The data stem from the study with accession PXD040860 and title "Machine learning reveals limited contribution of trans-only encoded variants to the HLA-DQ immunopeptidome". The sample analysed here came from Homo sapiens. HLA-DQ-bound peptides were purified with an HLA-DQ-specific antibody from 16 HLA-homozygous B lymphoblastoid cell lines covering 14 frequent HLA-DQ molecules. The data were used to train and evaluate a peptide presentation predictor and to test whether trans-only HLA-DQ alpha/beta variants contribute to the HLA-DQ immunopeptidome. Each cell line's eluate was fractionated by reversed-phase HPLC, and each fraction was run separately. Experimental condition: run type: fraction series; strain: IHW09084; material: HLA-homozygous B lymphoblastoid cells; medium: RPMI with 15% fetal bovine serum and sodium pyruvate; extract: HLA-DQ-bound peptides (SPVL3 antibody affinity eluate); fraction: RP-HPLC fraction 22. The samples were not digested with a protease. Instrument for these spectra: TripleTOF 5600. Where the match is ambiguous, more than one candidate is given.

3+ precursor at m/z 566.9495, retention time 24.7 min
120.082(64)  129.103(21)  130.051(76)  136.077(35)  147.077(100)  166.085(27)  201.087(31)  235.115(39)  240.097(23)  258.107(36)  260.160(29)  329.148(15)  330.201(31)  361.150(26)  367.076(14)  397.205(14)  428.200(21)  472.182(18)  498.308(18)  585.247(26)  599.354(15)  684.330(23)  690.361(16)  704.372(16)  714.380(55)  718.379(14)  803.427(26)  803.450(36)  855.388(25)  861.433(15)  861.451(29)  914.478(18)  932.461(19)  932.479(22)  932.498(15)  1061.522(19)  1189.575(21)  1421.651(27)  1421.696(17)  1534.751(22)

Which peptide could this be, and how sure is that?
AAKNLTDFAEQYSIQ (prob. 0.99)

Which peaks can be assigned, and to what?
120.082,immonium F
130.051,y1-NH3
136.077,immonium Y
147.077,y1
201.087,internal AE
240.097,internal EQ-H2O
258.107,internal EQ
260.160,y2
329.148,internal AEQ
498.308,b5
599.354,b6
714.380,b7
861.451,b8
914.478,b9-H2O
932.479,b9
1061.522,b10
1189.575,b11
1421.651,b13-H2O
1534.751,b14-H2O

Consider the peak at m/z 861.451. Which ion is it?
The identity of the m/z 861.451 peak is b8: the first 8 residues (AAKNLTDF), charge 1+.

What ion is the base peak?
Ion y1 is the peak at m/z 147.077: the last residue (Q), charge 1+.

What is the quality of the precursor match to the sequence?
The theoretical m/z is 566.9493, which gives an error of +0.4 ppm.